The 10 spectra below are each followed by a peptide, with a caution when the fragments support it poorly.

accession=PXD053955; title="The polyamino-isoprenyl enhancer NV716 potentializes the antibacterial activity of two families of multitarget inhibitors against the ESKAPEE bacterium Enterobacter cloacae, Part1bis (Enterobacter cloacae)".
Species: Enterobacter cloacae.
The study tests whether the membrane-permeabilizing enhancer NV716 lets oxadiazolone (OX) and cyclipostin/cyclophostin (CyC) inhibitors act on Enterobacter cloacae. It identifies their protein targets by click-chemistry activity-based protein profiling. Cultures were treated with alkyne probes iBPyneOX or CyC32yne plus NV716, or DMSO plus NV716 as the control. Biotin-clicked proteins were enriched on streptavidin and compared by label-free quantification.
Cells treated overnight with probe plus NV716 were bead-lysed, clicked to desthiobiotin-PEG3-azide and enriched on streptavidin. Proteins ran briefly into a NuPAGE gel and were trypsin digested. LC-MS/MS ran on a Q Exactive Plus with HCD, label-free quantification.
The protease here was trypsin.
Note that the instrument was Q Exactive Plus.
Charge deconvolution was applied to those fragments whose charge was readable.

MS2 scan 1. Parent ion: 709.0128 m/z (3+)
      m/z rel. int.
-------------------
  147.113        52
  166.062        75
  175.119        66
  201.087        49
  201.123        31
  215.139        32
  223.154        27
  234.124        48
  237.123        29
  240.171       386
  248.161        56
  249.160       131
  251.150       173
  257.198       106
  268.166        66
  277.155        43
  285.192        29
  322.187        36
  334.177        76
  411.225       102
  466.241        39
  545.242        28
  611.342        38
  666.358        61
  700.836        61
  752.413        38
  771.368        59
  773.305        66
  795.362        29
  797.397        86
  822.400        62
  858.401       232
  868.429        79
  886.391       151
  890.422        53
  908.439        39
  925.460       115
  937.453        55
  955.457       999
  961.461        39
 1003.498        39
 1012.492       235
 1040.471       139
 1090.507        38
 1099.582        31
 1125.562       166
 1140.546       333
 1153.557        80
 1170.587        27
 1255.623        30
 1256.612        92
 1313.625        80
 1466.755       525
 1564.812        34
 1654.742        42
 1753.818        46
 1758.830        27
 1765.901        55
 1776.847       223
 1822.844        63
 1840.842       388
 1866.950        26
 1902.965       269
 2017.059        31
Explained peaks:
y1	147.113
y2	248.161
y3	411.225
y5	611.342
y6	771.368
y7	858.401
y8	955.457
y10	1125.562
y11	1256.612
y12	1313.625
y15	1654.742
y16	1753.818
y17	1840.842
b2	285.192
b11	1170.587
y8-H2O	937.453
y17-CH4SO	1776.847
y17-H2O	1822.844
b2-NH3	268.166
b10-NH3	1040.471
b11-NH3	1153.557
a2	257.198
IS internal	201.123
IY-CO internal	249.160
IY internal	277.155
PSC[Carbamidomethyl]SI internal	545.242
Proposed peptides:
1. K[Carbamyl]ISVM[Oxidation]GHGMGIPSC[Carbamidomethyl]SIYTK, favoured
2. [Carbamyl]-KISVM[Oxidation]GHGMGIPSC[Carbamidomethyl]SIYTK, outside chance
The site of the modification is ambiguous.
Taxon: Enterobacter cloacae

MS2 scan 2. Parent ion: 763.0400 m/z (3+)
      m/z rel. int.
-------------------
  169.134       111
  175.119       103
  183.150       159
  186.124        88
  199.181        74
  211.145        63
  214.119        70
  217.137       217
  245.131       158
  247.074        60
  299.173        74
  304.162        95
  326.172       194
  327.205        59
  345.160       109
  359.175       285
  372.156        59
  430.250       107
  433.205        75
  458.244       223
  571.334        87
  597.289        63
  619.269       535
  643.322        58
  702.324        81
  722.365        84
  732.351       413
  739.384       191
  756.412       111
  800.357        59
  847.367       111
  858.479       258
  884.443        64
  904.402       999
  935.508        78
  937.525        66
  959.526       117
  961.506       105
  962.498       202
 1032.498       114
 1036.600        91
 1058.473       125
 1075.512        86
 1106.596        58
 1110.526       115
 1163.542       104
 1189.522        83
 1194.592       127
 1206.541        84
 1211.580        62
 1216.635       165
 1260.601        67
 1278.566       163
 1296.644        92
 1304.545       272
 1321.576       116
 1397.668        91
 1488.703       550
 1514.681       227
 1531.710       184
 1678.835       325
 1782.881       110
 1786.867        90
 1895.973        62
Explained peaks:
y1	175.119
y2	304.162
y3	433.205
y5	619.269
y6	732.351
y7	847.367
y8	904.402
y9	1075.512
y10	1206.541
y11	1321.576
y13	1531.710
b2	245.131
b3	359.175
b4	458.244
b5	571.334
b7	756.412
y9-NH3	1058.473
y10-NH3	1189.522
y11-NH3	1304.545
y13-NH3	1514.681
b7-NH3	739.384
b11-H2O	1194.592
a2	217.137
a4	430.250
PI-CO internal	183.150
NV-CO internal	186.124
PI internal	211.145
NV internal	214.119
DM internal	247.074
LGQ internal	299.173
PID internal	326.172
NVL internal	327.205
MNV internal	345.160
Proposed peptides:
1. IMNVLGQPIDMK[Carbamyl]GDIGEEER, probable
Precursor mass error: -0.1 ppm
Explained intensity: 61%
Taxon: Enterobacter cloacae

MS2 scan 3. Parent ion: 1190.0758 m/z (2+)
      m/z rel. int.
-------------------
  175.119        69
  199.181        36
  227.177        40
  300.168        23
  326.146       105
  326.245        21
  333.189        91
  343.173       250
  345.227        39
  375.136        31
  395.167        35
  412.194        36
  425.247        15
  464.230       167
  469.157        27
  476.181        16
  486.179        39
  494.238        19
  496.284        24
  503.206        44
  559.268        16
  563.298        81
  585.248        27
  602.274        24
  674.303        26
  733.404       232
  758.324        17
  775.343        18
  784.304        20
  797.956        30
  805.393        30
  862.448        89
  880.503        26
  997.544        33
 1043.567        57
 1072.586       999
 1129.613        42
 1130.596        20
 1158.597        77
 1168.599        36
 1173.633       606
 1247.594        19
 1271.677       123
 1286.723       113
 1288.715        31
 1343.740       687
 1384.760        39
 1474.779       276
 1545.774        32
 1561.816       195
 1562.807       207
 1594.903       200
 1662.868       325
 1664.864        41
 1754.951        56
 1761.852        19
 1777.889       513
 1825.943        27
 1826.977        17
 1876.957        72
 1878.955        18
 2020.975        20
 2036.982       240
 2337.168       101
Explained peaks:
y1	175.119
y3	333.189
y4	464.230
y5	563.298
y7	733.404
y8	862.448
y10	1072.586
y11	1173.633
y12	1286.723
y13	1343.740
y14	1474.779
y15	1561.816
y16	1662.868
y17	1777.889
y18	1876.957
y19	2036.982
b3	343.173
b4	503.206
b5	602.274
b3-NH3	326.146
b4-NH3	486.179
b5-NH3	585.248
C[Carbamidomethyl]VD internal	375.136
C[Carbamidomethyl]VDT internal	476.181
y15 isotope	1562.807
Proposed peptides:
1. NGK[Carbamyl]C[Carbamidomethyl]VDTSMGLTPLEGLVMGTR, probable
Precursor mass error: -0.9 ppm
Explained intensity: 79%
Taxon: Enterobacter cloacae

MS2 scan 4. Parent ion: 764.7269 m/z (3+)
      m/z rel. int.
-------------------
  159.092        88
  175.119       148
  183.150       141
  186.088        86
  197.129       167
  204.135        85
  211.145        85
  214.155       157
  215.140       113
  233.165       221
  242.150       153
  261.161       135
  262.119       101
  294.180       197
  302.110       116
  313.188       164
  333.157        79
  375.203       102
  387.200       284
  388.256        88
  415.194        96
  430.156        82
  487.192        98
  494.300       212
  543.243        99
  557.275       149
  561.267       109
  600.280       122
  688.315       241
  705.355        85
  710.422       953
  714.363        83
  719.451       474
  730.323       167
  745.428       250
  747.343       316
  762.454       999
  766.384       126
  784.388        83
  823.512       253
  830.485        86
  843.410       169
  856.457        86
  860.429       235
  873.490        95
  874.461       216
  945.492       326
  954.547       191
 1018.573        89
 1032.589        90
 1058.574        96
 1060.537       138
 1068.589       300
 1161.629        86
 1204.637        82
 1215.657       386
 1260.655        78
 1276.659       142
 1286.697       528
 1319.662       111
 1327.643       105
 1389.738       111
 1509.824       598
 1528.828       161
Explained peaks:
y2	294.180
y3++	204.135
y4	494.300
y6	762.454
y8	1018.573
y10	1204.637
y11	1319.662
b2	261.161
b3	375.203
b5	561.267
b6	747.343
b7	860.429
y6-NH3	745.428
y7-NH3	873.490
y13-NH3	1528.828
b6-NH3	730.323
b7-NH3	843.410
a2	233.165
FNA internal	333.157
DGEQ internal	430.156
NADW internal	487.192
imm. W	159.092
Proposed peptides:
1. IFNADWIIDGEQQPK[Carbamyl]SLFK, probable
Precursor mass error: +0.1 ppm
Explained intensity: 33%

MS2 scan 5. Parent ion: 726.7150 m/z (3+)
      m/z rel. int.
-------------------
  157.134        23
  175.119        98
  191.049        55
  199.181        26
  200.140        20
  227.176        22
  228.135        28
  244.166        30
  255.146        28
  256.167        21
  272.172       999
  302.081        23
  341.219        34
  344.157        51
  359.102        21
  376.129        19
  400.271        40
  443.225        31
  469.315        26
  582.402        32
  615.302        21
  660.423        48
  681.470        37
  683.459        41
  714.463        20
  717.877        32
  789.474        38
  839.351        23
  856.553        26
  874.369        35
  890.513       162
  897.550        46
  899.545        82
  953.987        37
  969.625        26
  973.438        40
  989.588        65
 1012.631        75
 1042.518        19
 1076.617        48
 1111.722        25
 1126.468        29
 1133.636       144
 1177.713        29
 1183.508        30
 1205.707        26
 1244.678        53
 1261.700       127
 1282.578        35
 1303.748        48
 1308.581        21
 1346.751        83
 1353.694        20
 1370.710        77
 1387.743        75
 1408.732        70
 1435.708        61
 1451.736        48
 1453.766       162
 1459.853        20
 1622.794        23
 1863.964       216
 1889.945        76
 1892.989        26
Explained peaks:
y1	175.119
y2	272.172
y7	874.369
y8	973.438
b4	469.315
b5	582.402
b6	681.470
b8	897.550
b10	1205.707
b16++	953.987
y2-NH3	255.146
b16-NH3	1889.945
a10	1177.713
LNL internal	341.219
Proposed peptides:
1. KLNLLVTDK[Carbamyl]HVEGWDDPR, uncertain

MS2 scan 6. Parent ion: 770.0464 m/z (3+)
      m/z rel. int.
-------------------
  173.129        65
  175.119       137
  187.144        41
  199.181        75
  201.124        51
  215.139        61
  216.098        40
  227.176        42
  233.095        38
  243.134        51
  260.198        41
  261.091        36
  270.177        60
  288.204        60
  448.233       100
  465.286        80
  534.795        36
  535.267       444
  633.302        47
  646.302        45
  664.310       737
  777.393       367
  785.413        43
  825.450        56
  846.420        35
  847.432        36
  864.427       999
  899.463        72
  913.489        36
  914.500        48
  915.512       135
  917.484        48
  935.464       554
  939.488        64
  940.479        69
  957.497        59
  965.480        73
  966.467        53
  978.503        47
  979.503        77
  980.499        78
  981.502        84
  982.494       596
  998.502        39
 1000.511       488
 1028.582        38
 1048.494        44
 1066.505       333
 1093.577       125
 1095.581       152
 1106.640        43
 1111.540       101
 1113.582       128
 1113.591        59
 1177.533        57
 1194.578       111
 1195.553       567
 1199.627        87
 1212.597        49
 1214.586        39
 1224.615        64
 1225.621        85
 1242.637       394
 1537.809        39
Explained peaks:
y1	175.119
y2	288.204
y3	448.233
y4	535.267
y5	664.310
y6	777.393
y7	864.427
y8	935.464
y9	1066.505
y10	1195.553
b7	785.413
b8	899.463
b9	1000.511
b10	1113.591
b11	1242.637
y5-H2O	646.302
y7-H2O	846.420
y9-H2O	1048.494
y10-H2O	1177.533
b9-H2O	982.494
b10-H2O	1095.581
b11-H2O	1224.615
VT-CO internal	173.129
TI-CO internal	187.144
VT internal	201.124
TI internal	215.139
NT internal	216.098
EM-CO internal	233.095
IE internal	243.134
EM internal	261.091
b11-H2O isotope	1225.621
Proposed peptides:
1. IGVTK[Carbamyl]QDNTIEMASLESC[Carbamidomethyl]IR, uncertain
2. [Carbamyl]-IGVTKQDNTIEMASLESC[Carbamidomethyl]IR, outside chance
The site of the modification is ambiguous.

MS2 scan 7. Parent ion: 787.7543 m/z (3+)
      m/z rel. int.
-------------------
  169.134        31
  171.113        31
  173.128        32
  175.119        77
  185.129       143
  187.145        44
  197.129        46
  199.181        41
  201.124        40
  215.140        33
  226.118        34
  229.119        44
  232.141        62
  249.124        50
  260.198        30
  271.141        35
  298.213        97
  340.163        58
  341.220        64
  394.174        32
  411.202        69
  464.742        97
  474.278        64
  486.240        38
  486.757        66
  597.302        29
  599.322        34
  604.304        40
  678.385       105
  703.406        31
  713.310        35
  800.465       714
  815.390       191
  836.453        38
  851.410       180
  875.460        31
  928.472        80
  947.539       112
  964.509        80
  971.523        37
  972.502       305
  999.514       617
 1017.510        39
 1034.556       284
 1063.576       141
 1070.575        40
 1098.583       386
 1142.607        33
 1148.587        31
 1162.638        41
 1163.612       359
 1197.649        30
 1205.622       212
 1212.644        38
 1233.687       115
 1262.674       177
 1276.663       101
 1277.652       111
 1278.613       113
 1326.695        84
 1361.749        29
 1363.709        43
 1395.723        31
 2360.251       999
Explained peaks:
y1	175.119
y2	232.141
y6	703.406
y7	800.465
y8	947.539
y8++	474.278
y9	1034.556
y10	1163.612
y11	1262.674
y12	1361.749
b4	486.240
b5	599.322
b7	815.390
b8	928.472
b8++	464.742
b9	999.514
b10	1098.583
b11	1197.649
b12	1326.695
b13-H2O	1395.723
a9	971.523
p	2360.251
AV internal	171.113
LS-CO internal	173.128
LA internal	185.129
LS internal	201.124
DL internal	229.119
Proposed peptides:
1. VRDDLSELAVVESFPTKIEGR via the M+1 peak, secure
Explained intensity: 65%
Taxon: Enterobacter cloacae

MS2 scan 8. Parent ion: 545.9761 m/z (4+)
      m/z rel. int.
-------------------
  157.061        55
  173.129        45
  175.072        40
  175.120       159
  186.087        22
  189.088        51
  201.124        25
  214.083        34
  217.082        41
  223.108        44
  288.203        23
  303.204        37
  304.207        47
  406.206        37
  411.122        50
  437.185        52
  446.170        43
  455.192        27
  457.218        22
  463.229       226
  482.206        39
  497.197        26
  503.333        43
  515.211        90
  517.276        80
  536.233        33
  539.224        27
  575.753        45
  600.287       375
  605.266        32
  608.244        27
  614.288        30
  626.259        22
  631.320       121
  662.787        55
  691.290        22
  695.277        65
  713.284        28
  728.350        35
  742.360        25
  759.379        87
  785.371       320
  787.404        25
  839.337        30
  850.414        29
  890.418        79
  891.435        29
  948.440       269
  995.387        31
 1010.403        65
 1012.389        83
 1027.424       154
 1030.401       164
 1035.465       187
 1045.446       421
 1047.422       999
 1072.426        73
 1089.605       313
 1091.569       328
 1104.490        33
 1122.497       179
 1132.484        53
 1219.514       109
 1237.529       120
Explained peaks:
y1	175.120
y4	406.206
y5	463.229
y6	600.287
y7	728.350
y8	785.371
y9	948.440
y10	1035.465
y11	1122.497
y12++	605.266
y13++	662.787
y14++	691.290
y21++	1047.422
b2	217.082
b4	482.206
b5	539.224
b6	626.259
b7	713.284
y5-H2O++	223.108
y11-H2O	1104.490
b6-H2O	608.244
b7-H2O	695.277
b9-H2O	839.337
b21-NH3++	995.387
a2	189.088
SS-H2O internal	157.061
SS internal	175.072
GQ internal	186.087
Proposed peptides:
1. SEQHGSSSGS[Formyl]SSSYGQHGSGSR, uncertain
2. SEQHGSSSGSSS[Formyl]SYGQHGSGSR, outside chance
3. SEQHGSSSGSS[Formyl]SSYGQHGSGSR, outside chance
The site of the modification is ambiguous.
Taxon: Homo sapiens

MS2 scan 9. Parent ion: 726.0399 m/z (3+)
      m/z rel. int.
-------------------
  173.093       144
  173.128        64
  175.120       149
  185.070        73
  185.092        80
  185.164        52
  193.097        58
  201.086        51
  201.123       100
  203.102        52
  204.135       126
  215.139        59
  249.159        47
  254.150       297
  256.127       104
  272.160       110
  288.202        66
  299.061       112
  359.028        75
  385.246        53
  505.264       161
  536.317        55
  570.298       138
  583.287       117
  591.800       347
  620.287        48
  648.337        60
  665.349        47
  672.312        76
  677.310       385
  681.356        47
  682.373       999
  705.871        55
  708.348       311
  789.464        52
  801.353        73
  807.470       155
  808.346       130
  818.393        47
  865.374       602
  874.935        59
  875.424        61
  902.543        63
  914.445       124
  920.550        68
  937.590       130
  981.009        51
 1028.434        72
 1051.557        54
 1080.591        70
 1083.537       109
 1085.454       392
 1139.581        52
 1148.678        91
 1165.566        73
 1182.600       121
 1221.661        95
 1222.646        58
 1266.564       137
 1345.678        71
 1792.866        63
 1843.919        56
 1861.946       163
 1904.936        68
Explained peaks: none made
Proposed peptides: no confident match

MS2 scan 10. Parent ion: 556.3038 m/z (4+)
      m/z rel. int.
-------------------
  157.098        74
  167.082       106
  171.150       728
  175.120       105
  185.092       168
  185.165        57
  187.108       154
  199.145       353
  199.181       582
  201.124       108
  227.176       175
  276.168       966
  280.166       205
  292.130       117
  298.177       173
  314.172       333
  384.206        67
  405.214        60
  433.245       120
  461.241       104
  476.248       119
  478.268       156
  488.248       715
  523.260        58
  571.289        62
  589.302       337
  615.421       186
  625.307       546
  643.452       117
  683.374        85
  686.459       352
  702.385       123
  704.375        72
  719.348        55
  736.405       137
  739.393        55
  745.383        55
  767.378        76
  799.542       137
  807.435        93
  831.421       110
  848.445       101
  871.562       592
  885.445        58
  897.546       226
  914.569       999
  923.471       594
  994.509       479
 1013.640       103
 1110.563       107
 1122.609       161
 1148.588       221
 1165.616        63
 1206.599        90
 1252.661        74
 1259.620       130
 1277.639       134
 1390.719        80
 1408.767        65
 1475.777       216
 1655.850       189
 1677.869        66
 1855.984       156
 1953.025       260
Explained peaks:
y1	175.120
y2	276.168
y4	488.248
y5	625.307
y8	923.471
y9	994.509
y10	1165.616
y12++	704.375
b2	227.176
b18+++	683.374
y7-H2O	848.445
y10-NH3	1148.588
y11-NH3	1277.639
y12-NH3	1390.719
a2	199.181
LPS-H2O internal	280.166
LPS internal	298.177
LYQ internal	405.214
PSLY internal	461.241
PSLYQ internal	589.302
PSLYQL internal	702.385
Proposed peptides:
1. LLPSLYQLEK[Carbamyl]AGQIHPDTR, uncertain
2. LLPSLYQLEK[Carbamyl]AGQLHPDTR, uncertain
The sequence fits with Ile and with Leu.